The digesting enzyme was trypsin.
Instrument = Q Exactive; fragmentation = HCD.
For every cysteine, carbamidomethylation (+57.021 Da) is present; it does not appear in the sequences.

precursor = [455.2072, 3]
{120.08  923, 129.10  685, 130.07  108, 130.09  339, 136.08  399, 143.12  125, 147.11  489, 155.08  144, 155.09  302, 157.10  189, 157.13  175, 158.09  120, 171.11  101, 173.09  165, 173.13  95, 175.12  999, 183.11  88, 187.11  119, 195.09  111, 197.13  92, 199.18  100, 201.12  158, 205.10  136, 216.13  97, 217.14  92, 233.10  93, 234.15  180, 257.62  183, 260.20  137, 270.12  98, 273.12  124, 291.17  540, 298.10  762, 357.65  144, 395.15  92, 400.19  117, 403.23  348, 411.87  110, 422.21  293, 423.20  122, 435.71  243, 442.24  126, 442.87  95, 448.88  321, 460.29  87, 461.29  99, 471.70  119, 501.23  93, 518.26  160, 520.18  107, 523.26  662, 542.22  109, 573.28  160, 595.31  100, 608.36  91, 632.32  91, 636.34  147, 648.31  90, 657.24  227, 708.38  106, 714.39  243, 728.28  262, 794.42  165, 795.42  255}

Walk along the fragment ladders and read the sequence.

Since the precursor at m/z 455.2072 has charge 3+, its neutral mass is 1362.600 Da.

y ions in order from the C-terminus, measured from water plus a proton (19.018):
y1 147.11: +128.09 = K
y2 234.15: +87.04 = S
y3 291.17: +57.02 = G
y4 422.21: +131.04 = M
y5 523.26: +101.05 = T
y6 636.34: +113.08 = L/I
Taking the last y ion from MH+ leaves 727.27 = a gap that this step does not resolve

From a start of one proton (1.007), the b ions read from the N-terminal end:
b2 298.10: +297.09 = a gap consistent with C(+57.02) + H
b3 395.15: +97.05 = P
b4 542.22: +147.07 = F
b5 657.24: +115.02 = D
b6 728.28: +71.04 = A

That gives (297.09 Da)PFDALTMGSK; these steps do not settle the rest. Mass does not tell L from I, so L stands for either.

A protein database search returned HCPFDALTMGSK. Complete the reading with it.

297.09: HC[Carbamidomethyl], 297.090 by calculation
Calculated mass 1362.606 Da; observed 1362.600 Da.

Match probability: 0.99
Peak assignments:
120.08	imm(F)
298.10	b2
129.10	y1-H2O
523.26	y5
291.17	y3
147.11	y1
130.09	y1-NH3
422.21	y4
728.28	b6
657.24	b5
234.15	y2
636.34	y6
542.22	b4
520.18	CPFD internal
216.13	y2-H2O
395.15	b3